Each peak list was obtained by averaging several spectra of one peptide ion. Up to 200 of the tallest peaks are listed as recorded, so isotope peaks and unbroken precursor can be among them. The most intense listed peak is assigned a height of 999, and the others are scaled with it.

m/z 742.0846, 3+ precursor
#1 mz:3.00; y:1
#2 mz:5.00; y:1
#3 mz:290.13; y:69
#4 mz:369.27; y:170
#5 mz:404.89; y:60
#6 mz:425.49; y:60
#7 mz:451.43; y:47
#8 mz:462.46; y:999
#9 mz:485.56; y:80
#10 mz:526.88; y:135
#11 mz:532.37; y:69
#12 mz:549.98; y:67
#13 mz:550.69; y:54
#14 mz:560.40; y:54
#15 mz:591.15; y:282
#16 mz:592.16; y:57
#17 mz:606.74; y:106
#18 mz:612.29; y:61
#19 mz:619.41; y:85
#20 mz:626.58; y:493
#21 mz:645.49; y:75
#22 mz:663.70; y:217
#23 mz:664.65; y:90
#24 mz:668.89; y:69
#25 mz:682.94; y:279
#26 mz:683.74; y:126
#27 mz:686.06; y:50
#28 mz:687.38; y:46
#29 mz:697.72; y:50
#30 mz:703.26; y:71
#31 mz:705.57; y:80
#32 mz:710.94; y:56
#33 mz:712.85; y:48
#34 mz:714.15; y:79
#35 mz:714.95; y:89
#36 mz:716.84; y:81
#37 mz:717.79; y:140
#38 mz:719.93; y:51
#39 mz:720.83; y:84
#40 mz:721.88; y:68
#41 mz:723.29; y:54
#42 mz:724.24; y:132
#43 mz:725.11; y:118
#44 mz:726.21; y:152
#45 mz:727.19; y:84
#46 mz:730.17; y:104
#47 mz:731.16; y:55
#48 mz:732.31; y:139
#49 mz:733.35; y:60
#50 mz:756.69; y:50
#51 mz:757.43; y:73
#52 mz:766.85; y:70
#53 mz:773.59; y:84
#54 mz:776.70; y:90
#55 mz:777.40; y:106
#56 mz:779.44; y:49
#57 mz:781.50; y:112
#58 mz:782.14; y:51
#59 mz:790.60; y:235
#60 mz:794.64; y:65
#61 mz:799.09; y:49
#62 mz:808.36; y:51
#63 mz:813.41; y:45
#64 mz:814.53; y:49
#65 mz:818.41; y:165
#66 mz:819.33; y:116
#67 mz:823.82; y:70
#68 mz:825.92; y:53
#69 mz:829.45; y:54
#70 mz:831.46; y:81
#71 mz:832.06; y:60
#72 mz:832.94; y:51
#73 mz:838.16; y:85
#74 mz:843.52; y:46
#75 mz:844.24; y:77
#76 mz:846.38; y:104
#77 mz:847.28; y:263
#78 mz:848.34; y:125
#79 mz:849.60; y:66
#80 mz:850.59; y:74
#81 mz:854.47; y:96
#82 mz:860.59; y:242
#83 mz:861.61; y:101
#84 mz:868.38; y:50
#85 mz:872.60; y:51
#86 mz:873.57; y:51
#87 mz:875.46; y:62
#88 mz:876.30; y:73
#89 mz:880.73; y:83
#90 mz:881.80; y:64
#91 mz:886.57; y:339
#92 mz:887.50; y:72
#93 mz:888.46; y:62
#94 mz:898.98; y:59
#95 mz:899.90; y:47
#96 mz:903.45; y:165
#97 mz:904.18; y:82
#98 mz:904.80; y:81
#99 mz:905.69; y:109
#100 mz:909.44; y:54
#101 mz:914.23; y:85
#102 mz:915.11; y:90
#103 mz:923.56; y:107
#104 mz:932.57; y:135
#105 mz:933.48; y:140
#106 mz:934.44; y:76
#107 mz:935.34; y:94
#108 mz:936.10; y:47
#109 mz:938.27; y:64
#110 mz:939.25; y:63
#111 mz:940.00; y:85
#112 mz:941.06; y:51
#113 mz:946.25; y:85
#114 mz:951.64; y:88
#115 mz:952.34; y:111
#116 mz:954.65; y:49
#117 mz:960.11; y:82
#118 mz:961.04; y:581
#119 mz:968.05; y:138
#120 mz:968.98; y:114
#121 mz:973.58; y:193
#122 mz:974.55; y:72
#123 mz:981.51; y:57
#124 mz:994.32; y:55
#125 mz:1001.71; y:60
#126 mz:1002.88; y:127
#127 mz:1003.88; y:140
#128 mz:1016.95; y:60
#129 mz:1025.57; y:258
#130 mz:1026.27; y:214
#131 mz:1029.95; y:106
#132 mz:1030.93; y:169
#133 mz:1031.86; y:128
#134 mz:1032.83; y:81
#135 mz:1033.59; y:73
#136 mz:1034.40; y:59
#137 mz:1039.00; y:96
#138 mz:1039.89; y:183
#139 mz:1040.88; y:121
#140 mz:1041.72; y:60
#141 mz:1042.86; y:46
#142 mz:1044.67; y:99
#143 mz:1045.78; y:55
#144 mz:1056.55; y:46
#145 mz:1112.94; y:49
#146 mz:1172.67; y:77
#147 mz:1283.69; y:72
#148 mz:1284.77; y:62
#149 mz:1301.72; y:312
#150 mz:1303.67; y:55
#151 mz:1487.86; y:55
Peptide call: (+304.21)-K(+304.21)ADEQALSQLLEDR (prob. 99%)
Elemental formula: C81[13C]14H162N26[15N]2O32 | Explained intensity: 34% | Cleavages seen: 12 of 13 | Source protein: Signal recognition particle 43 kDa protein, chloroplastic (CAO, O22265) | Residues: 138-151 | Taxon: Arabidopsis thaliana | Residues whose order the peaks leave open: A2-D3
Annotated peaks: b3++ 462.46 | b6++ 626.58 | y11+ 1301.72 | b5++ 591.15 | b7++ 682.94 | b10++ 847.28 | b13++ 1025.57 | y7+ 860.59 | b9++ or b2-H2O+ 790.60 | y8+ 973.58 | b1++ 369.27 | b11++ 903.45 | b12++ 968.05 | b4++ 526.88 | b9-H2O++ 781.50 | b3-H2O+ 905.69 | b3+ 923.56 | y7+ M+1 861.61 | y9+ 1044.67 | b10-H2O++ 838.16 | y6+ 773.59 | y10+ 1172.67 | y5+ 645.49 | y8+ M+1 974.55 | y4+ 532.37 | y2+ 290.13 | y9+ M+1 1045.78 | y13+ 1487.86

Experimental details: Organism of origin: Arabidopsis thaliana. Fragmentation was done with CID. The fragment scans are low resolution (about ±0.5 m/z).